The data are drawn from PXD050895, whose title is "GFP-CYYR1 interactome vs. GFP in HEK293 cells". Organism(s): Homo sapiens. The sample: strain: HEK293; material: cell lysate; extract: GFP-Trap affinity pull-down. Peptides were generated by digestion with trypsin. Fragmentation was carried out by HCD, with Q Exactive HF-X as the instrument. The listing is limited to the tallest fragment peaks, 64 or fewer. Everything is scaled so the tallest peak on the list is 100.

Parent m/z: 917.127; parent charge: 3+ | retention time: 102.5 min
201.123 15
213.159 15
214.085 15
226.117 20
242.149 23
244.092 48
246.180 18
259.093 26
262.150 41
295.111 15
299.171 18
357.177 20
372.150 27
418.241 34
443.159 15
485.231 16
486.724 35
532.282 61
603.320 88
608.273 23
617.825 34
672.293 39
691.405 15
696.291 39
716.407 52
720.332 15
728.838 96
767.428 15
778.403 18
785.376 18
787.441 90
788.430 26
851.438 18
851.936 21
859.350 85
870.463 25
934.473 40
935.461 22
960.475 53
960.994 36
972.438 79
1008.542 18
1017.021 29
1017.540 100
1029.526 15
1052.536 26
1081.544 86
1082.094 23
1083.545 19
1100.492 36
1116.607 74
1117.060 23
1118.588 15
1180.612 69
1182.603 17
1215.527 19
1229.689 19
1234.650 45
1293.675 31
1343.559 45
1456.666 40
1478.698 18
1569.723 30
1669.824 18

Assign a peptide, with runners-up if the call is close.
* HGGTVDEYLQDQLIVFM[Oxidation]ALANGVSR | 0.99

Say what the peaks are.
262.150: y2
418.241: y4
532.282: y5
603.320: y6
716.407: y7
787.441: y8
934.473: y9
1081.544: y10
1180.612: y11
696.291: b7
859.350: b8
972.438: b9
486.724: b9++
1100.492: b10
1215.527: b11
608.273: b11++
672.293: b12++
1456.666: b13
728.838: b13++
785.376: b14++
1017.540: y10-CH4SO
1116.607: y11-CH4SO
1229.689: y12-CH4SO
1083.545: y19-NH3++
720.332: b13-NH3++
201.123: int. TV
213.159: int. IV
242.149: int. LQ
244.092: int. QD
295.111: int. FM[Oxidation]
299.171: int. LAN
357.177: int. LQD
372.150: int. QDQ
485.231: int. LQDQ

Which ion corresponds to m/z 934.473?
The peak at m/z 934.473 belongs to y9, i.e. the last 9 residues (MALANGVSR), charge 1+.

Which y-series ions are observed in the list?
y2, y4, y5, y6, y7, y8, y9, y10 and y11.